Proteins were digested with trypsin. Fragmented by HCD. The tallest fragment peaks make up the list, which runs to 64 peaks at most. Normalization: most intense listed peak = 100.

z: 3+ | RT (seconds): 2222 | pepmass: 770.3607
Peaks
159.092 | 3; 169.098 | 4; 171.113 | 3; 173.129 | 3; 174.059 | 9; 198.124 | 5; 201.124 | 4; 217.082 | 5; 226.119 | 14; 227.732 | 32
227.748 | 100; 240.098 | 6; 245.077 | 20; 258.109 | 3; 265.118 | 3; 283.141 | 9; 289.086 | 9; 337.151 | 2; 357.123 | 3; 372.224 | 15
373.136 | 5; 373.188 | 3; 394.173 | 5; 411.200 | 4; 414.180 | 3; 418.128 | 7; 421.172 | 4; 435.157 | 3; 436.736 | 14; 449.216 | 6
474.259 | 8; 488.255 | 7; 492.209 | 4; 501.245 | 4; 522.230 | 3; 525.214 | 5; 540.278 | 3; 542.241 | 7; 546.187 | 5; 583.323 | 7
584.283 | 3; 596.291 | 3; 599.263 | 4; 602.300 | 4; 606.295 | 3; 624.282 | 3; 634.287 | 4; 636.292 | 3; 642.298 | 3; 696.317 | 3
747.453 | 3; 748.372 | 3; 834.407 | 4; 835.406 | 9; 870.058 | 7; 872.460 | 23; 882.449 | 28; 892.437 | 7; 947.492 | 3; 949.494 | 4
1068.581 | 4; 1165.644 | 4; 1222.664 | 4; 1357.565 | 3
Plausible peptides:
#1 [+42.0106]-MDEQPQGMQGPPVPQFQPQK: good
Formula: C100H153N27O32S2
Monoisotopic mass: 2308.0616 Da
Intensity explained: 34%
Cleavages seen: 9 of 19
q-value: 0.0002
Observed mass: 2308.060 Da
Residues the ladder does not order: P5-Q9, P12-V13, P14-Q17, P18-K20
Annotated peaks:
m/z 372.224: y3+
m/z 872.460: y7+
m/z 436.736: y7++
m/z 1068.581: y9+
m/z 1165.644: y10+
m/z 583.323: y10++
m/z 1222.664: y11+
m/z 882.449: y16++
m/z 174.059: b1+
m/z 289.086: b2+
m/z 418.128: b3+
m/z 546.187: b4+
m/z 283.141: int PQG
m/z 373.136: int DEQ
m/z 373.188: int PQF
m/z 411.200: int QPQG
m/z 414.180: int PQGM
m/z 501.245: int PQFQ
m/z 542.241: int PQGMQ
m/z 599.263: int PQGMQG